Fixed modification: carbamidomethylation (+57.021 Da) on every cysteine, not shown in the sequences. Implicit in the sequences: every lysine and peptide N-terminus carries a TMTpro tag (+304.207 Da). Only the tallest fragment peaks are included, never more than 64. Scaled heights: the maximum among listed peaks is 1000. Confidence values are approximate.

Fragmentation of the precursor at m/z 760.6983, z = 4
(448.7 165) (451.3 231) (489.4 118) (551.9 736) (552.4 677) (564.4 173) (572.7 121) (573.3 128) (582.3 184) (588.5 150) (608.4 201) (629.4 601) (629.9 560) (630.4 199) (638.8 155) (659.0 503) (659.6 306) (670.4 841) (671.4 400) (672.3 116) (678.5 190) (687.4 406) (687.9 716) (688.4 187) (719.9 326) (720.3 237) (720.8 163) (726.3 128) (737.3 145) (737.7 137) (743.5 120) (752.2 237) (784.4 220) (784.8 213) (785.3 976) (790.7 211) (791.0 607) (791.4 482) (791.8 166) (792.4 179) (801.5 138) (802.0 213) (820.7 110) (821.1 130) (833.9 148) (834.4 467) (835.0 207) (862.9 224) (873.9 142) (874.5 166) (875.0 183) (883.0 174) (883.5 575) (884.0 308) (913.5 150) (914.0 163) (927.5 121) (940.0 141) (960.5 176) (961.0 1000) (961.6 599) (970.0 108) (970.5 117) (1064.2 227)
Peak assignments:
y5: 573.3
y6 +P: 670.4
y7 2+ +K: 551.9
y9 2+ +TI: 659.0
y12 2+ +EVG: 801.5
y13 2+ +Y: 883.5
b2 +AI: 489.4
b3 +V: 588.5
b11 2+: 719.9
b12 2+ +E: 784.4
b13 2+ +V: 834.4
y6 iso1: 671.4
Putative peptide: AIVGPTAFTLYEVGTIKPLDGLR 99%
PTMs: only the fixed ones | Elemental formula: C129[13C]14H233N29[15N]4O38 | Precursor mass error: -0.8 ppm | Matched intensity: 25% | Backbone bonds with an ion: 10 of 22 | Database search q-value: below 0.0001 | Taxon: Streptomyces formicae

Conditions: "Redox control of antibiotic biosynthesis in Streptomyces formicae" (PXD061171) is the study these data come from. Sample source (organism): Streptomyces formicae. Sample conditions: material: whole-cell biomass; medium: SFM agar; time: 5 days growth. The protein sample was treated with trypsin for digestion. Measured on Orbitrap Eclipse (CID). Expect fragment mass errors of up to 0.5 m/z.